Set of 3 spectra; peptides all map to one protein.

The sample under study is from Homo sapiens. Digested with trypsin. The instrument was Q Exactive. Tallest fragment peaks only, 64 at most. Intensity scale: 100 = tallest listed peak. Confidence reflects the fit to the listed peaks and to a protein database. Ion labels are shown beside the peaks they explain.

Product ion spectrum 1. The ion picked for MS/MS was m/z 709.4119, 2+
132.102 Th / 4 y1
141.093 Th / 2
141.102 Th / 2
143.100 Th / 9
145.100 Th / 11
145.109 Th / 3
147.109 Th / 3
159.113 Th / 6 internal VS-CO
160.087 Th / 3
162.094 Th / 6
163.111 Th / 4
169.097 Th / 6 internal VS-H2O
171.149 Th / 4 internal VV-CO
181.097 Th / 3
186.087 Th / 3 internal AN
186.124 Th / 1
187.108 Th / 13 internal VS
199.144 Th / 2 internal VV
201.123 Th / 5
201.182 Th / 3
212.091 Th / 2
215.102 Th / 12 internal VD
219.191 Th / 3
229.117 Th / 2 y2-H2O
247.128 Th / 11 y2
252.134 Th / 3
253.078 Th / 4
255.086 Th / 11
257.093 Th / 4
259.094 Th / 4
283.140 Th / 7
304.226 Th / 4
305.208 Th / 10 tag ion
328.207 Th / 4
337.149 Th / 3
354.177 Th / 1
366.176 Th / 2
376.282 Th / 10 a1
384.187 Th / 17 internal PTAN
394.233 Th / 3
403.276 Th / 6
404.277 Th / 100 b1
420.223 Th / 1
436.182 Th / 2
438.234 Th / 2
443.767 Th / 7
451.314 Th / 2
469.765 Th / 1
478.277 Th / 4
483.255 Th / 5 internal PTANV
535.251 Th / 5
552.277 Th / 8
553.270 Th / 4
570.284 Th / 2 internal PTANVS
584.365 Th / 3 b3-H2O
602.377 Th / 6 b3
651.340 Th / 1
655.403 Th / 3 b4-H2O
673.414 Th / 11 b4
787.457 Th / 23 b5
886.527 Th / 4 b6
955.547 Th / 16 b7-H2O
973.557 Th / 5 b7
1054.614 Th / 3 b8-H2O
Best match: [+304.2054]-VPTANVSVVDL, 99%

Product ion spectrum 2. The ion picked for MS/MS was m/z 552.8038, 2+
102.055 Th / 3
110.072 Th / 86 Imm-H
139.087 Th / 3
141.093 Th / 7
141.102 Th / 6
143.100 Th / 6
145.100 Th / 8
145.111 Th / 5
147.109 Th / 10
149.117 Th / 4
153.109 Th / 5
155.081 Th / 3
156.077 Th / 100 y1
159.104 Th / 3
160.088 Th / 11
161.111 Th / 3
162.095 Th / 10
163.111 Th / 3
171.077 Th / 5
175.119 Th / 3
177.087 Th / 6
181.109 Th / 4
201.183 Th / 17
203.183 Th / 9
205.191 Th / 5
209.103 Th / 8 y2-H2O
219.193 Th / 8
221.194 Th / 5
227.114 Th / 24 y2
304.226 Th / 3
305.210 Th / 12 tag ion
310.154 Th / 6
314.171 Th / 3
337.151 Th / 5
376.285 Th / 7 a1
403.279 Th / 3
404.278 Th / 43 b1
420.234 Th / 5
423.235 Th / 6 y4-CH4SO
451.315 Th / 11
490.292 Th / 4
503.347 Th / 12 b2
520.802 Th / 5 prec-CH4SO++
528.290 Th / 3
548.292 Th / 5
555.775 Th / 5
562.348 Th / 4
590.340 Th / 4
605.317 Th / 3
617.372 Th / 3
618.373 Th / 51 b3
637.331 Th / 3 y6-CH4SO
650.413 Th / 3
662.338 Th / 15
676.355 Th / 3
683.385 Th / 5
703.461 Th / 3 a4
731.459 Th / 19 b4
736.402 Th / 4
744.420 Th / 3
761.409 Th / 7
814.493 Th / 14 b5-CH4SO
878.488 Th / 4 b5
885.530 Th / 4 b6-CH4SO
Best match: [+304.2054]-VVDLM[+15.9949]AH, 99%

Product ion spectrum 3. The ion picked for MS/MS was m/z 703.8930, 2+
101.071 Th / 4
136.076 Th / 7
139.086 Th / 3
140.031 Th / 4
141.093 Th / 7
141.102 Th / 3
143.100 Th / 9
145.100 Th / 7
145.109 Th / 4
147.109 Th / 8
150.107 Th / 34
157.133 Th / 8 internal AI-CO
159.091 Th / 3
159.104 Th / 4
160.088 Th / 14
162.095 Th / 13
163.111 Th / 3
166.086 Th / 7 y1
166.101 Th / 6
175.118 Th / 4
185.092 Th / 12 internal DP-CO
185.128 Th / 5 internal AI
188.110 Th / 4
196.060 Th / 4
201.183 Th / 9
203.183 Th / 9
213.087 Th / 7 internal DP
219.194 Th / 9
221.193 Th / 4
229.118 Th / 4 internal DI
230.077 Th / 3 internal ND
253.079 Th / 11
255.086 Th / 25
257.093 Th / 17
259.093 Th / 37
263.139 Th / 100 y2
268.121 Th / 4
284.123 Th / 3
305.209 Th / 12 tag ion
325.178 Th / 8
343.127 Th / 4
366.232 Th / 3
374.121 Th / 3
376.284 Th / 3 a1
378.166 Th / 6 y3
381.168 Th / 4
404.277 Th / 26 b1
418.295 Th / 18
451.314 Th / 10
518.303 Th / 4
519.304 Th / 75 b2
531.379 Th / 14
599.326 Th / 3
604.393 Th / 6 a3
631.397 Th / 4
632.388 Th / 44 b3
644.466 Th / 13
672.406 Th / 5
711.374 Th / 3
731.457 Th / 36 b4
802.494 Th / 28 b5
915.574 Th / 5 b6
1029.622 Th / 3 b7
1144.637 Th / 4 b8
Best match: [+304.2054]-VDIVAINDPF, 99%

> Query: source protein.
Glyceraldehyde-3-phosphate dehydrogenase (GAPDH, P04406).

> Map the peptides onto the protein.
VDIVAINDPF (28-37), VPTANVSVVDL (235-245), VVDLMAH (324-330).

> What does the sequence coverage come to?
The peptides include 28 of the 335 residues of the protein (8%).